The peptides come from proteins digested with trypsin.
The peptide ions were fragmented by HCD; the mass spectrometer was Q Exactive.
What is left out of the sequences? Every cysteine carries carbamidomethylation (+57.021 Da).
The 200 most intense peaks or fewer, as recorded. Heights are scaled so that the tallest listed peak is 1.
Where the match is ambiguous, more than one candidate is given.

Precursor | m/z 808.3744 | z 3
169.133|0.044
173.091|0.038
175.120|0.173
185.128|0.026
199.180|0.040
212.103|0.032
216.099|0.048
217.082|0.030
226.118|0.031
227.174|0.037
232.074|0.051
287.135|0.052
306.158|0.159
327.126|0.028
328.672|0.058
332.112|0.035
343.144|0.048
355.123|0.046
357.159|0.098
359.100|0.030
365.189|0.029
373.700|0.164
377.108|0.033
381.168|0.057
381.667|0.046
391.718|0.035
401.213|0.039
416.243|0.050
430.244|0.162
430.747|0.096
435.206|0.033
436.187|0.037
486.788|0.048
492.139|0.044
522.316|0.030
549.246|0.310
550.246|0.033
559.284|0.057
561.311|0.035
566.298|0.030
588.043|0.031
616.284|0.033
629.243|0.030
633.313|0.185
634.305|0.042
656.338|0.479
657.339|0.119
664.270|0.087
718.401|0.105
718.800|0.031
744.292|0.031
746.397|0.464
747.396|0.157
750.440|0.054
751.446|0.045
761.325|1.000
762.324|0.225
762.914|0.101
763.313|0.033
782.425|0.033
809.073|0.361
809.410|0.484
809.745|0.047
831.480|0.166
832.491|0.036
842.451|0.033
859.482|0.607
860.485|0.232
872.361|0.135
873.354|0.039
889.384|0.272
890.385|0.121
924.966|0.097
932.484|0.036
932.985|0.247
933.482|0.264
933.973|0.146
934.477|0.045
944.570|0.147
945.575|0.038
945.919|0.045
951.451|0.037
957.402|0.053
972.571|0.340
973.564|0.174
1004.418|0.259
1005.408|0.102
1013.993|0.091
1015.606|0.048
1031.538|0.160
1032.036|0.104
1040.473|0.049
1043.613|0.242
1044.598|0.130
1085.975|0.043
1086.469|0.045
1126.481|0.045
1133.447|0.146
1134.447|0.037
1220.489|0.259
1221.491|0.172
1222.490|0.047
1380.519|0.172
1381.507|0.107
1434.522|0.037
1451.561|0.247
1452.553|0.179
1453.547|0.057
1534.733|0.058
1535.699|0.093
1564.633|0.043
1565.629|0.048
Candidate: QRGYQLLIACSEDQPDNEMR
Certainty: very high
Matched intensity: 62%
Measured neutral mass: 2422.101 Da
Peak labels: 175.120 = y1, 185.128 = int(IA), 199.180 = int(LL-28), 217.082 = int(SE), 226.118 = int(QP), 227.174 = int(LL), 232.074 = int(AC), 306.158 = y2, 332.112 = int(SED), 365.189 = b6-17^2, 373.700 = b6^2, 381.168 = y6^2, 381.667 = y6^2+i, 430.244 = b7^2, 430.747 = b7^2+i, 435.206 = y3, 436.187 = y7-18^2, 486.788 = b8^2, 492.139 = int(CSED), 549.246 = y4, 550.246 = y4+i, 616.284 = b5-17, 633.313 = b5, 664.270 = y5, 718.401 = a6, 744.292 = y6-17, 746.397 = b6, 747.396 = b6+i, 761.325 = y6, 762.324 = y6+i, 831.480 = a7, 832.491 = a7+i, 842.451 = b7-17, 859.482 = b7, 860.485 = b7+i, 872.361 = y7-17, 889.384 = y7, 890.385 = y7+i, 944.570 = a8, 945.575 = a8+i, 972.571 = b8, 1004.418 = y8, 1015.606 = a9, 1043.613 = b9, 1133.447 = y9, 1134.447 = y9+i, 1220.489 = y10, 1221.491 = y10+i, 1222.490 = y10+2i, 1380.519 = y11, 1434.522 = y12-17, 1451.561 = y12, 1452.553 = y12+i, 1453.547 = y12+2i, 1534.733 = b13, 1564.633 = y13, 1565.629 = y13+i